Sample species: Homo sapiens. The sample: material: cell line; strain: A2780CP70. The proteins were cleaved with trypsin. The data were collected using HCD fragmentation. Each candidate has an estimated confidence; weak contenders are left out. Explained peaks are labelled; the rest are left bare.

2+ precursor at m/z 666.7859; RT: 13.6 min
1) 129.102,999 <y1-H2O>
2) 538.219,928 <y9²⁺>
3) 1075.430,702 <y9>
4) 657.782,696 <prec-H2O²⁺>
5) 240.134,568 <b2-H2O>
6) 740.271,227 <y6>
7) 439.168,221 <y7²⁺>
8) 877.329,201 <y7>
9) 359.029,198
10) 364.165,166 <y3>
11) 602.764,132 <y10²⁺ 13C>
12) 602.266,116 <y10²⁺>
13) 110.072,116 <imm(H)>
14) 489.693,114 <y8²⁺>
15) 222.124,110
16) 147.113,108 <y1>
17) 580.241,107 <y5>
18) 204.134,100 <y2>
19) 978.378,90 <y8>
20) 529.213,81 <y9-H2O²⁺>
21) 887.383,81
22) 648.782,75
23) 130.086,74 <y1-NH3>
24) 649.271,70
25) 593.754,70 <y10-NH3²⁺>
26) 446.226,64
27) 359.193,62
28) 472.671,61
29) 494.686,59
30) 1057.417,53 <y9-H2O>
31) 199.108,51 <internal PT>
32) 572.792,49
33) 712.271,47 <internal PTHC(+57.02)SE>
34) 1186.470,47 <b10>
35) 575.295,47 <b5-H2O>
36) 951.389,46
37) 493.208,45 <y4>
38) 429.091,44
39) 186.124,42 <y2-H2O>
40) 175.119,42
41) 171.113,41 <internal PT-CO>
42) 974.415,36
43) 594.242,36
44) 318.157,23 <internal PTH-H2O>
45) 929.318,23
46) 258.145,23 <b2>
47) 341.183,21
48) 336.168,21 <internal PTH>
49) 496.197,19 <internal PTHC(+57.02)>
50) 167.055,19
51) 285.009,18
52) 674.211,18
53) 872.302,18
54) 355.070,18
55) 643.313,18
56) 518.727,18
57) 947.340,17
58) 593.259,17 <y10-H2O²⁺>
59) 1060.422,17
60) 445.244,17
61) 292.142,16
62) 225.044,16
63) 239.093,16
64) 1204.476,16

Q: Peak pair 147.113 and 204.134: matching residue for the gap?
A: The distance between the peaks is 57.021, which fits the residue mass of glycine (G), 57.021.

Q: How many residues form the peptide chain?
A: The peptide has 11 residues.

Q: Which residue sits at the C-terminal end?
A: Lysine (K)

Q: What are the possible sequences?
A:
1) EKPTHC(+57.02)SEC(+57.02)GK (99%)

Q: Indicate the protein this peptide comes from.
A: Zinc finger protein 217 (ZNF217, O75362), residues 372 to 382.

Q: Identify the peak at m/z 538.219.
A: m/z 538.219 represents y9²⁺, namely the last 9 residues (PTHCSECGK), charge 2+.